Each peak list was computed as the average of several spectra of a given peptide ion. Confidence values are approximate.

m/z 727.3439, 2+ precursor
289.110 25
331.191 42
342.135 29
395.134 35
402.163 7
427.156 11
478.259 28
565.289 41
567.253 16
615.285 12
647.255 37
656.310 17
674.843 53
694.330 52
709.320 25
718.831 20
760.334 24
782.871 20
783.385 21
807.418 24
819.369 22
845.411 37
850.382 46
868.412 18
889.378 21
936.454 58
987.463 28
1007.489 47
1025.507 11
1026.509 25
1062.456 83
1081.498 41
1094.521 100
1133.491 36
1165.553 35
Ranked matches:
1. SGGSASAELESFPSK | 0.99
Matched intensity: 49% | Bonds covered: 9 of 14 | Order not shown by the fragments: S1-S4, P13-K15
Assignments:
ion	m/z
b4	289.11
y3	331.19
b5-H2O	342.14
y4	478.26
y5	565.29
b8	647.26
y6	694.33
b9	760.33
y7	807.42
b10	889.38
y8	936.45
y9	1007.49
y10	1094.52
y11	1165.55

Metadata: This one is from Zea mays. Precursors were fragmented using CID.